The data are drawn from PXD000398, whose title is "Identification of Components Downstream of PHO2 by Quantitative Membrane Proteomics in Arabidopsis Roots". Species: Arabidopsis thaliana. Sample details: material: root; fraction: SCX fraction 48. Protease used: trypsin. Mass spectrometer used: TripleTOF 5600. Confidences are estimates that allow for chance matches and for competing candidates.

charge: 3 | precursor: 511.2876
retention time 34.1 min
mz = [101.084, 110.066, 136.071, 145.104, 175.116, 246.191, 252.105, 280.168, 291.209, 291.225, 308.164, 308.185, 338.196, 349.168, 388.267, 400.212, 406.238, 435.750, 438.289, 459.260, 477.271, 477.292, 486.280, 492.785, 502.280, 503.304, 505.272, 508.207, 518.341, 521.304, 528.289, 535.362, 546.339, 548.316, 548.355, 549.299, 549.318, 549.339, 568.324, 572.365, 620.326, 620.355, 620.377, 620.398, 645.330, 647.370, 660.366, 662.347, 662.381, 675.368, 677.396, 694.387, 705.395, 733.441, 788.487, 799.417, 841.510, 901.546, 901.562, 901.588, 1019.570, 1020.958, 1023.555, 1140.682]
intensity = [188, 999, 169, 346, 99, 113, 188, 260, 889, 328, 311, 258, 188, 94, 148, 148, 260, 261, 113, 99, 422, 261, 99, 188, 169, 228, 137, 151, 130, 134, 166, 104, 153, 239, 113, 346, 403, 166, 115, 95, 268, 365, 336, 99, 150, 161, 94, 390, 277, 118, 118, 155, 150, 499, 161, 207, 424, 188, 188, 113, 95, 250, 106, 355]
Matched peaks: y2 +DK(+144.10) (406.238); y3 +A (477.271); y4 +A (548.316); y5 +N (662.347); y6 +H (799.417); y6++ (400.212); b3 +(+144.10)-YIQ (549.318); b4 +A (620.355); b5 +L (733.441); b6++ +H (435.750); b8++ +NA (528.289); y3-H2O (459.260); y5-NH3 (645.330)
Candidate: (+144.10)-YIQALHNAADK(+144.10), 0.99
Modifications: an iTRAQ 4-plex tag on the N-terminus and an iTRAQ 4-plex tag on K11 | Molecular formula: C63[13C]6H110N18[15N]2O19 | Precursor error: +0.8 ppm | Share of listed intensity explained: 25% | Backbone bonds with an ion: 7 of 10 | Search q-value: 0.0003 | Precursor neutral mass: 1530.841 Da